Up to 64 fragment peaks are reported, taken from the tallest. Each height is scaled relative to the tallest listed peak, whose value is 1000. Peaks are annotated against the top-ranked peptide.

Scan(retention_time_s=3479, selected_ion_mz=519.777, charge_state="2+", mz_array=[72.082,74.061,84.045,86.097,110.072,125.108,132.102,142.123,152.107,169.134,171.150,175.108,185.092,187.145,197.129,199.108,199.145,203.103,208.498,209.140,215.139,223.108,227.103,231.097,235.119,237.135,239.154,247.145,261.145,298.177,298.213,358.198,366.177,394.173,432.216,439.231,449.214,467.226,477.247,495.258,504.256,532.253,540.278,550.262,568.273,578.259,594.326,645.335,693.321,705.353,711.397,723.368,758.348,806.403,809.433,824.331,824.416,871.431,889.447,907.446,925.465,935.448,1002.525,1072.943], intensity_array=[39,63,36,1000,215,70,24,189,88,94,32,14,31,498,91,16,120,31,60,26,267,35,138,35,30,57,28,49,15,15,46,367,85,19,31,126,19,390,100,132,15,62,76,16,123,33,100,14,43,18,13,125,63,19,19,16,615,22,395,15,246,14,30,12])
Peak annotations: y1 +L at 132.102, y2 +E at 261.145, y3 +P at 358.198, y4 +H at 495.258, y5 +V at 594.326, y6 +E at 723.368, y7 +T at 824.416, y8 +T at 925.465, b2 +LT at 215.139, b8 at 907.446, y4-H2O at 477.247, y6-H2O at 705.353, y7-H2O at 806.403, b2-H2O at 197.129, b3-H2O at 298.177, b8-H2O at 889.447, a2 at 187.145, TT-CO internal at 175.108, TT-H2O internal at 185.092, PE-CO internal at 199.108, TT internal at 203.103, VH-CO internal at 209.140, PE internal at 227.103, TE internal at 231.097, HP internal at 235.119, VH internal at 237.135, EVH internal at 366.177, TEVH internal at 467.226, immonium V at 72.082, immonium T at 74.061, immonium E-H2O at 84.045, immonium L/I at 86.097, immonium H at 110.072
Ranking:
  LTTEVHPEL 0.99
Mods: none; Formula: C46H75N11O16; Theoretical neutral mass: 1037.5393 Da; Explained intensity: 77%; Bond coverage: 8 of 8; Neutral mass: 1037.539 Da; Stretches of unproven order: none

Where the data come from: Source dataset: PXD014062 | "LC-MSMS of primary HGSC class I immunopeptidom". Origin (species): Homo sapiens. Tumor homogenized in CHAPS lysis buffer; MHC class I peptides immunoprecipitated with W6/32 antibody beads, dried; nano-LC C18 56-min gradient on Q Exactive HF, data-dependent top-20 MS/MS. Experimental condition: material: ovarian tumor tissue; clinical group: high-grade serous ovarian carcinoma; extract: MHC class I immunoprecipitated peptides (W6/32). No digest: the peptides were measured without adding a protease. Instrument for these spectra: Q Exactive HF.